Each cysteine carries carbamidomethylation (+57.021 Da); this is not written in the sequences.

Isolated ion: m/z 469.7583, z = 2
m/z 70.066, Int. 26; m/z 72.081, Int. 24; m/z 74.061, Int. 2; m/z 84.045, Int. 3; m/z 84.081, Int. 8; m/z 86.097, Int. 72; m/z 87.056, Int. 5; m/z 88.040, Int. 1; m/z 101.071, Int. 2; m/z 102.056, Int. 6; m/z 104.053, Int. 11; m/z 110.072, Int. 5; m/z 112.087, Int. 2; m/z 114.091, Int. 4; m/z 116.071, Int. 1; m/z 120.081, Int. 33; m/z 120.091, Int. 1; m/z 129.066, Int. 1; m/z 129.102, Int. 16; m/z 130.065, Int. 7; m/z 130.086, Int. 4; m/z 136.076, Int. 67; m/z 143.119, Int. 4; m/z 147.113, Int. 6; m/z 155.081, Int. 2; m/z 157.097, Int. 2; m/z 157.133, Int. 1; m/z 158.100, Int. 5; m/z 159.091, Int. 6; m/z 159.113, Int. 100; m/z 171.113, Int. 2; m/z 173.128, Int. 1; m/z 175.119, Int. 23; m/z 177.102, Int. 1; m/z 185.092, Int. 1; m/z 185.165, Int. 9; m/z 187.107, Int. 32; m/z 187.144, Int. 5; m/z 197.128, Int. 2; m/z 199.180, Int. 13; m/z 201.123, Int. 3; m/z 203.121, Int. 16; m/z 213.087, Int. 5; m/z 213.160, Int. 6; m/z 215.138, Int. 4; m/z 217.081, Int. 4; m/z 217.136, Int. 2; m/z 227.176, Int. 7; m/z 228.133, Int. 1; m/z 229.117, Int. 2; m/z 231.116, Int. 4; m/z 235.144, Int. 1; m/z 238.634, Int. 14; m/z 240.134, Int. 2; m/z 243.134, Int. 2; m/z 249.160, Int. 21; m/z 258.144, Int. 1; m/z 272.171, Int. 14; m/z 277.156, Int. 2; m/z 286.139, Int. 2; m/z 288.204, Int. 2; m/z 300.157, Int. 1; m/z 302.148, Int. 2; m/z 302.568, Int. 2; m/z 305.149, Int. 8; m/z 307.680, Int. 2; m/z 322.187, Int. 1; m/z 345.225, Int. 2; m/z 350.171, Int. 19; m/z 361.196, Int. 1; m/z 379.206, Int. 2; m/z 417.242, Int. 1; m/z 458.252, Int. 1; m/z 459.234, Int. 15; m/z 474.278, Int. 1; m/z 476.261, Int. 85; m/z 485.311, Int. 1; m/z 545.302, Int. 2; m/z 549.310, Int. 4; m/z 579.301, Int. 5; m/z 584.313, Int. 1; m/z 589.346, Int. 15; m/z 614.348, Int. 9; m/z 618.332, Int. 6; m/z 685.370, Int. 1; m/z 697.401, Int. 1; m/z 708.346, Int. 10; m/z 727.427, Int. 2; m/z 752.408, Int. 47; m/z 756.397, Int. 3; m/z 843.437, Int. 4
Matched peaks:
175.12	y1+ +R
322.19	y2+ +F
379.21	y3+ +G
476.26	y4+ +P
238.63	y4++
589.35	y5+ +I
752.41	y6+ +Y
187.11	b2+ +SV
350.17	b3+ +Y
361.20	y3-H2O+
458.25	y4-H2O+
459.23	y4-NH3+
159.11	a2+
155.08	internal-PG
249.16	internal-YI-CO
277.16	internal-YI
302.15	internal-PGF
70.07	imm P
72.08	imm V
86.10	imm L/I
112.09	imm R-NH3
120.08	imm F
136.08	imm Y
Interpretation: SVYIPGFR
Assignment confidence: 50%
Alternatives: SVYLPGFR [50%]
Mass alone cannot separate the I and L versions.
Precursor neutral mass: 937.502 Da

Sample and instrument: Digestion was done with trypsin. MS/MS acquired on Q Exactive HF.